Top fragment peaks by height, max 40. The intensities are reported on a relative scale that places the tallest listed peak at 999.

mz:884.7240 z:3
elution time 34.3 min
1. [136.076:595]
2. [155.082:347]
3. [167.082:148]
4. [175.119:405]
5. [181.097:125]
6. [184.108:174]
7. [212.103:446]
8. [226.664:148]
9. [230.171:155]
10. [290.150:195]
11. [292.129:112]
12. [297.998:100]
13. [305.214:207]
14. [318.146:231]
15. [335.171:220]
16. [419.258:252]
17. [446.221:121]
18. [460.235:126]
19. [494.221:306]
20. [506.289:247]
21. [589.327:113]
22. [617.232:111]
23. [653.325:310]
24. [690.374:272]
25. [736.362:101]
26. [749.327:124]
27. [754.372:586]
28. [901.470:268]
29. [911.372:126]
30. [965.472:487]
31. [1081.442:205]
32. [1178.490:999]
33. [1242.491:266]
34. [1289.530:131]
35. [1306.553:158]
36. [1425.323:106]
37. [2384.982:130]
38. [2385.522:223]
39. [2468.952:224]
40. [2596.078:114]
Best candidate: [TMTpro]-NSM[Oxidation]TPNPGYQPSM[Oxidation]NTSDMMGR
How sure: 0.90
Also possible: nothing close
Molecular formula: C100[13C]7H171N29[15N]2O39S4; Calculated mass: 2651.1409 Da; Share of listed intensity explained: 63%; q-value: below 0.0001; From protein: AT-rich interactive domain-containing protein 1A (ARID1A, O14497); Protein positions: 1203-1223; Observed mass: 2651.150 Da
Fragment ions:
ion	m/z
imm(Y)	136.08
y1	175.12
cleaved tag	305.21
PGY internal	318.15
b1	419.26
y4	494.22
b2	506.29
b3-CH4SO	589.33
b3	653.33
b4-CH4SO	690.37
b4-H2O	736.36
b4	754.37
b6-CH4SO	901.47
y8	911.37
b6	965.47
y10-CH4SO	1081.44
y11-CH4SO	1178.49
y11	1242.49
y12-CH4SO	1306.55

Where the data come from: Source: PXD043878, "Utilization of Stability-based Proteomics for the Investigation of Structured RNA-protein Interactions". The sample was obtained from Homo sapiens. Proteins were proteolysed with trypsin. Spectra were recorded on Orbitrap Exploris 480 using HCD fragmentation.